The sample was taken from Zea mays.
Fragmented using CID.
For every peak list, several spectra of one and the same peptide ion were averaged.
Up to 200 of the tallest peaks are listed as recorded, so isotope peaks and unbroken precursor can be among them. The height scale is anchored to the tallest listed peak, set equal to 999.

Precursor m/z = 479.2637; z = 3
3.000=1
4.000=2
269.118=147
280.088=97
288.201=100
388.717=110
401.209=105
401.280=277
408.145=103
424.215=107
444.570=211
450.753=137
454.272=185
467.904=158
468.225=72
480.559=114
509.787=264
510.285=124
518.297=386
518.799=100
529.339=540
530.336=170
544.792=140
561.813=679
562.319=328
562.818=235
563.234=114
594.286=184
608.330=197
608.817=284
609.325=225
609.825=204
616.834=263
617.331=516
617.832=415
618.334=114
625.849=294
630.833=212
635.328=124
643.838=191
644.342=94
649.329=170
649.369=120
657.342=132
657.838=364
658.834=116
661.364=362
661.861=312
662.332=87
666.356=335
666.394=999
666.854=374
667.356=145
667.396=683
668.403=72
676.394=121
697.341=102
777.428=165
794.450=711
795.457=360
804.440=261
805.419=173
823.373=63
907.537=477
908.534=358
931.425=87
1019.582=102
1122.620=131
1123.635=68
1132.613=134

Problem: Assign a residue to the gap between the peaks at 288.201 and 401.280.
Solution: Measured gap 113.079 versus residue mass 113.084: a match to leucine or isoleucine (L/I).

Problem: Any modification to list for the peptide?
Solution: No, there is none to report.

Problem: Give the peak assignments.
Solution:
m/z 666.394: y5
m/z 794.450: y6
m/z 667.396: y5 isotope
m/z 561.813: y9++
m/z 529.339: y4
m/z 617.331: y10-NH3++
m/z 907.537: y7
m/z 617.832: y10-NH3++ isotope
m/z 518.297: y8++
m/z 661.364: y11++
m/z 795.457: y6 isotope
m/z 908.534: y7 isotope
m/z 562.319: y9++ isotope
m/z 661.861: y11++ isotope
m/z 625.849: y10++
m/z 401.280: y3
m/z 509.787: y8-NH3++
m/z 616.834: y10-H2O++
m/z 562.818: y9++ 2nd isotope
m/z 454.272: y7++
m/z 530.336: y4 isotope
m/z 777.428: y6-NH3
m/z 1122.620: y9
m/z 510.285: y8-NH3++ isotope
m/z 649.369: y5-NH3
m/z 618.334: y10-NH3++ 2nd isotope
m/z 288.201: y2
m/z 518.799: y8++ isotope
m/z 668.403: y5 2nd isotope
m/z 1123.635: y9 isotope

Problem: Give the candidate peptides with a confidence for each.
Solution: NAQSQLQHQIIR (confidence 99%)

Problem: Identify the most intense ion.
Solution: The peak at m/z 666.394 is the ion y5, which here means the last 5 residues (HQIIR), charge 1+.

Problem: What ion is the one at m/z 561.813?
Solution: m/z 561.813 is assigned as y9++, that is, the last 9 residues (SQLQHQIIR), charge 2+.

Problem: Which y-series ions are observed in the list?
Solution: y2, y3, y4, y5, y6, y7, y8, y9, y10 and y11.